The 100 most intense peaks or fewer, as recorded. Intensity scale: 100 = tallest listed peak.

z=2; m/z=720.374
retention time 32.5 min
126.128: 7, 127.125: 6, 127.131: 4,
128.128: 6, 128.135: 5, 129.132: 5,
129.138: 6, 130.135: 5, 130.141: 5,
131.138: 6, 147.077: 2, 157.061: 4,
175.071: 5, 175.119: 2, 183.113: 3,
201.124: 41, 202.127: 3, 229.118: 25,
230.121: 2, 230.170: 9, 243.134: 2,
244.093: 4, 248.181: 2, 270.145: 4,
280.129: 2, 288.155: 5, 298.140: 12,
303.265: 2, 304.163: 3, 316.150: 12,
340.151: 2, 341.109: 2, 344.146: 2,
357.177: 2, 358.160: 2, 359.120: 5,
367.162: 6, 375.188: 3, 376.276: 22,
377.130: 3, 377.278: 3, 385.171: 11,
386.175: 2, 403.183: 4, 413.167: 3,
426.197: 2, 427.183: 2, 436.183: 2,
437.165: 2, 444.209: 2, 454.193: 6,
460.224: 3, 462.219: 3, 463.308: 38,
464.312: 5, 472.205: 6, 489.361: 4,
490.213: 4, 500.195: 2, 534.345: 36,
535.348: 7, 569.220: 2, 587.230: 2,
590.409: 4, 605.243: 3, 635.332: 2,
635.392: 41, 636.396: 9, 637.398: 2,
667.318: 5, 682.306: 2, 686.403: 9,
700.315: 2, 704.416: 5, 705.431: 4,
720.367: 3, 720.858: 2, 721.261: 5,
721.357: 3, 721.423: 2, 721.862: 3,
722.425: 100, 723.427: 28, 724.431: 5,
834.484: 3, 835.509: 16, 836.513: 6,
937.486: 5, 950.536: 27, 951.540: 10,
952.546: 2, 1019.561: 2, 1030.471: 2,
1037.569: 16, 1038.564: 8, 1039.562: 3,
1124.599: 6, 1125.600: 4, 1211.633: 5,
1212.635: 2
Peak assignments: 376.276 is y1 +K(tmt); 463.308 is y2 +S; 534.345 is y3 +A; 635.392 is y4 +T; 722.425 is y5 +S; 835.509 is y6 +L; 950.536 is y7 +D; 1037.569 is y8 +S; 1124.599 is y9 +S; 1211.633 is y10 +S; 229.118 is b2 +DL; 316.150 is b3 +S; 403.183 is b4 +S; 490.213 is b5 +S; 605.243 is b6 +D; 704.416 is y5-H2O; 1019.561 is y8-H2O; 298.140 is b3-H2O; 385.171 is b4-H2O; 472.205 is b5-H2O; 587.230 is b6-H2O; 700.315 is b7-H2O; 201.124 is a2; 288.155 is a3; 375.188 is a4; 462.219 is a5; 147.077 is int SS-CO; 157.061 is int SS-H2O; 175.071 is int SS; 377.130 is int SSSD; 230.170 is whole tag; 126.128 is tag reporter; 127.125 is tag reporter; 127.131 is tag reporter; 128.128 is tag reporter; 128.135 is tag reporter; 129.132 is tag reporter; 129.138 is tag reporter; 130.135 is tag reporter; 130.141 is tag reporter; 131.138 is tag reporter; 202.127 is a2+i; 230.121 is b2+i; 377.278 is y1+i; 386.175 is b4-H2O+i; 464.312 is y2+i; 535.348 is y3+i; 636.396 is y4+i; 637.398 is y4+2i; 723.427 is y5+i; 724.431 is y5+2i; 836.513 is y6+i; 951.540 is y7+i; 952.546 is y7+2i; 1038.564 is y8+i; 1039.562 is y8+2i; 1125.600 is y9+i; 1212.635 is y10+i
Peptide: DLSSSDLSTASK(tmt)
Probability: 99%
Calculated monoisotopic mass: 1438.7354 Da
Matched intensity: 83%
Cleavages seen: 10 of 11
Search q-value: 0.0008
From protein: Pregnancy zone protein (Pzp, Q61838)
Residues: 1240-1251
Organism: Mus musculus
Observed mass: 1438.733 Da
Residues whose order the peaks leave open: D1-L2

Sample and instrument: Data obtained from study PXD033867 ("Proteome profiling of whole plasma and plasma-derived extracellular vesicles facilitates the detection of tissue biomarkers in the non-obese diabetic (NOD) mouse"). Species: Mus musculus. Sample conditions: strain: NOD; fraction: HiRIEF fraction 01. Digestion of the proteins employed trypsin. Instrument: Q Exactive HF (fragmentation by HCD).